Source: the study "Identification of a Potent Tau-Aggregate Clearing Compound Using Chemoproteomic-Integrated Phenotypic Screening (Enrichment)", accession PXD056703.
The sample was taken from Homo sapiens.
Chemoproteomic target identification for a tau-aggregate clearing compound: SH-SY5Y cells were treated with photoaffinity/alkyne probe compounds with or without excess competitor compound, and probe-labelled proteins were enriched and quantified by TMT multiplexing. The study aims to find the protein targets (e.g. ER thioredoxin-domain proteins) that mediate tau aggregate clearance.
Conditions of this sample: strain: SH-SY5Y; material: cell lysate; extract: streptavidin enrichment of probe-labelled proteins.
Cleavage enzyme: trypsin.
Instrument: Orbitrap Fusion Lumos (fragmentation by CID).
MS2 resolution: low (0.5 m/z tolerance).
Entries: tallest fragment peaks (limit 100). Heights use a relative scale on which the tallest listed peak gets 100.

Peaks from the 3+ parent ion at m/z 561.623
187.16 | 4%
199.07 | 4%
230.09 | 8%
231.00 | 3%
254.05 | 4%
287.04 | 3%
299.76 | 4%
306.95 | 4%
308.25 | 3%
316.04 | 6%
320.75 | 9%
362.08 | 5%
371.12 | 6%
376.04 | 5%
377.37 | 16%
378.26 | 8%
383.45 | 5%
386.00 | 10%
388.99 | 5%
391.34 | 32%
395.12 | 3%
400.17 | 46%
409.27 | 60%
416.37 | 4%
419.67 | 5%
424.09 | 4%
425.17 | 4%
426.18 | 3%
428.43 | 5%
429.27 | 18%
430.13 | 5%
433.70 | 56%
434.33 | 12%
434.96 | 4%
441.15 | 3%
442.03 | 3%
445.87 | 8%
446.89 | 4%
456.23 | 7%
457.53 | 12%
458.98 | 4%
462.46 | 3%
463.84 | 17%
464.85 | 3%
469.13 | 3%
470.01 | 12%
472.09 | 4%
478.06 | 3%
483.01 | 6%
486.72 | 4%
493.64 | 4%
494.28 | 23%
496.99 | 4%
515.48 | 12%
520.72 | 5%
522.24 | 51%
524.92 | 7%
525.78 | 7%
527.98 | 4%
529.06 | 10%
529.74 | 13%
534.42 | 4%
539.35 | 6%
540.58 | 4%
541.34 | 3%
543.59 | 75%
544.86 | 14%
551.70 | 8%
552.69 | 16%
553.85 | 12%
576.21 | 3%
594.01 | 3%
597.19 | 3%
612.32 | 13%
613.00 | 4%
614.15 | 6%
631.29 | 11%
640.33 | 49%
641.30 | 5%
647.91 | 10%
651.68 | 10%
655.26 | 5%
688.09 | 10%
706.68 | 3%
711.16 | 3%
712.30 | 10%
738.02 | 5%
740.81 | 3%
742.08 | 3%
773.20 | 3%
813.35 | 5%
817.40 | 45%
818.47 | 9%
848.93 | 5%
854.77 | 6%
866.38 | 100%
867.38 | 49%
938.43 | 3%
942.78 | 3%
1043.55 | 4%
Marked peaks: 456.23 is y4 | 543.59 is y5 | 640.33 is y6 | 320.75 is y6²⁺ | 866.38 is y8 | 433.70 is y8²⁺ | 612.32 is y9²⁺ | 647.91 is y10²⁺ | 712.30 is y11²⁺ | 494.28 is y12³⁺ | 388.99 is b4 | 817.40 is b6 | 409.27 is b6²⁺ | 457.53 is b7²⁺ | 1043.55 is b8 | 522.24 is b8²⁺ | 641.30 is y6 M+1 | 818.47 is b6 M+1 | 867.38 is y8 M+1
Putative peptide: SDGEAK(tmt)PEPSPSPR
ID confidence: 0.99
Other candidates: n/a
Theoretical neutral mass: 1681.8474 Da
Explained intensity: 52%
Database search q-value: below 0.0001
Species: Homo sapiens
Observed mass: 1681.847 Da